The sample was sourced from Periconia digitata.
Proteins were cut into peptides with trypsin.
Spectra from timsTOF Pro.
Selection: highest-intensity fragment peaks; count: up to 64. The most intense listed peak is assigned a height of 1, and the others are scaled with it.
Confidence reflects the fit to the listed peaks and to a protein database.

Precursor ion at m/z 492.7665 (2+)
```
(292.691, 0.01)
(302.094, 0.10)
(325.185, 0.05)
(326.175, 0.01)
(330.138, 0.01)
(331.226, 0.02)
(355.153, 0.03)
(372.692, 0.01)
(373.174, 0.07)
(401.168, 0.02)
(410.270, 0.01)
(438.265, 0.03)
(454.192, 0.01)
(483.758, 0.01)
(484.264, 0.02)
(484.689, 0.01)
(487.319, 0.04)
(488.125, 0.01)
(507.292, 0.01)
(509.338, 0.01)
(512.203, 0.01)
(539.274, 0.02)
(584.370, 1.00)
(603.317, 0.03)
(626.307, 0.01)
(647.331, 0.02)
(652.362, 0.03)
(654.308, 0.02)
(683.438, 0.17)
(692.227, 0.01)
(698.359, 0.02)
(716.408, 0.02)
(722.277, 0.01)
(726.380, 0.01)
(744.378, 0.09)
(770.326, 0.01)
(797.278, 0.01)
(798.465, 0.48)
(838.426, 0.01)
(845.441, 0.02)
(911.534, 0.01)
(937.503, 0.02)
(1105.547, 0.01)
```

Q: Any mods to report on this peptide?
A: The answer is no.

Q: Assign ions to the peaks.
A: 331.226 y3 +AIK; 487.319 y5 +GV; 584.370 y6 +P; 292.691 y6++; 683.438 y7 +V; 798.465 y8 +D; 302.094 b3 +GED; 401.168 b4 +V; 654.308 b7 +PGV; 838.426 b9 +AI; 626.307 a7; 483.758 p-H2O++; 484.264 p-NH3++; 325.185 internal PGVA; 438.265 internal PGVAI

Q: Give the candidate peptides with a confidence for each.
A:
  GEDVPGVAIK (prob. 99%)

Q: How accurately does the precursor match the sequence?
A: Using the theoretical m/z of 492.7717, one obtains an error of -10.5 ppm.

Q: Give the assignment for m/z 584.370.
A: mz=584.370; ion=y6; description=the last 6 residues (PGVAIK), charge 1+

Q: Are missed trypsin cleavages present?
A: Count: 0.